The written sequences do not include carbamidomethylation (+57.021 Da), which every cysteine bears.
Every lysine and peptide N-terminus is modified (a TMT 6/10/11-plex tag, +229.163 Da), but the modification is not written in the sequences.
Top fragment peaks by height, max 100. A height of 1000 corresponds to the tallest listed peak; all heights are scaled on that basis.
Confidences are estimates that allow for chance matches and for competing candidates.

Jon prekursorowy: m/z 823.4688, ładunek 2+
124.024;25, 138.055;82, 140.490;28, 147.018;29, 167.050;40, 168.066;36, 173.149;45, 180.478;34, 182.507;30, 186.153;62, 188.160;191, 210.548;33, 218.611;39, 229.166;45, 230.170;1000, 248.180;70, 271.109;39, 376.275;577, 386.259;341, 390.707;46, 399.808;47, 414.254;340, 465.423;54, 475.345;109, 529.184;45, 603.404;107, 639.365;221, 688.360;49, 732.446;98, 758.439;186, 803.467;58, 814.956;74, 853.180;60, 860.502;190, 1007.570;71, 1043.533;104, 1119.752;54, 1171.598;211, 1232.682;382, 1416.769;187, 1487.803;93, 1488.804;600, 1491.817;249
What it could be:
#1 PSPQFQEQVK	secure
Mods: only the fixed ones
Formula: C69[13C]8H122N16[15N]2O21
Calculated monoisotopic mass: 1644.9241 Da
Error: -0.6 ppm
Cleavages seen: 7 of 9
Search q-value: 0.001
Stretches of unproven order: P1-S2, P3-Q4
Identified fragments: {"230.170": "whole tag", "376.275": "y_1", "1232.682": "y_8", "386.259": "a_2", "414.254": "b_2", "639.365": "b_4", "1171.598": "b_8", "860.502": "y_5", "475.345": "y_2", "603.404": "y_3", "1043.533": "b_7", "732.446": "y_4", "814.956": "parent-NH3++", "1007.570": "y_6"}

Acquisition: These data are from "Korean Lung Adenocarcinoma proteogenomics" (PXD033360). Sample: Homo sapiens. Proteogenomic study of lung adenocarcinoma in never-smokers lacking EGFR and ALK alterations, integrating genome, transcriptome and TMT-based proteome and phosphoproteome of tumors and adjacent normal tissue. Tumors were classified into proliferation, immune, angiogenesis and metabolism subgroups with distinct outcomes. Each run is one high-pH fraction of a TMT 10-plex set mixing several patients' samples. The sample: material: lung tissue; clinical group: never-smoker lung adenocarcinoma without EGFR or ALK alteration; extract: tryptic peptides, high-pH reversed-phase fraction, global proteome; fraction: 17. The protease here was trypsin. Acquisition details: instrument Q Exactive, fragmentation HCD.